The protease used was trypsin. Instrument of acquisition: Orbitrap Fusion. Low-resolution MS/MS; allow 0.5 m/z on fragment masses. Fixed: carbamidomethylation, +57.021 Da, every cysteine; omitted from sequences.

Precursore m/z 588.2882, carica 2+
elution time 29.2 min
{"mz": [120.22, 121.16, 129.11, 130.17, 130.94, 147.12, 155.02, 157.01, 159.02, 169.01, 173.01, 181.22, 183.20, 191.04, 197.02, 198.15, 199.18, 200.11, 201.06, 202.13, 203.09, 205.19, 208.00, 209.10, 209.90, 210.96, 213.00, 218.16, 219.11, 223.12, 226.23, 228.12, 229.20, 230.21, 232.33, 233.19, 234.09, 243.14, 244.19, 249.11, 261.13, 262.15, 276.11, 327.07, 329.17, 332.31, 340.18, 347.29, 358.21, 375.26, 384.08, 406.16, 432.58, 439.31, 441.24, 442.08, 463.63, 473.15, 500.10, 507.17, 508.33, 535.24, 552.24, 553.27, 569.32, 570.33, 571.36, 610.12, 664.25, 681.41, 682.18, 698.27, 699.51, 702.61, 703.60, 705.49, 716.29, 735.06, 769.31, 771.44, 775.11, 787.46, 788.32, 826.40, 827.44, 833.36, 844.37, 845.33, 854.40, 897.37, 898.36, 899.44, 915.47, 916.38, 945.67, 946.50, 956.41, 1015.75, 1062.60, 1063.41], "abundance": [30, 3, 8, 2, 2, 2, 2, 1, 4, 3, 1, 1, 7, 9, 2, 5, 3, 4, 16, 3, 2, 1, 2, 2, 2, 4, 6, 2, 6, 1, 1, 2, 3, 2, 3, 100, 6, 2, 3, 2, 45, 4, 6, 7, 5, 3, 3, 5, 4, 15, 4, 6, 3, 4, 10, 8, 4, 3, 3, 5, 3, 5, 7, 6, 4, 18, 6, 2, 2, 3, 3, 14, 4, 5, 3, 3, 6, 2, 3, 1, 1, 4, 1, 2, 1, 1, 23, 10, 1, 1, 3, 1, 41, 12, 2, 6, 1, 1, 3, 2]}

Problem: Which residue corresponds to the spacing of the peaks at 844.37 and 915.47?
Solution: Subtraction gives 71.10, which matches the residue mass of alanine (A) (71.04).

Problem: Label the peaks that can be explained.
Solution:
y1: 147.12
y3: 375.26
y6: 716.29
y8: 844.37
y9: 915.47
b3: 332.31
y1-H2O: 129.11
y3-NH3: 358.21
y4-NH3: 473.15
y5-H2O: 569.32
y5-NH3: 570.33
y6-H2O: 698.27
y7-H2O: 769.31
y8-H2O: 826.40
a2: 233.19
y2 or b2: 261.13
imm. F: 120.22
y8 isotope: 845.33
y9 isotope: 916.38

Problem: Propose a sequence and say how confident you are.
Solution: LFAGAEPDNNK
Reliability: 0.99
Not ruled out: nothing close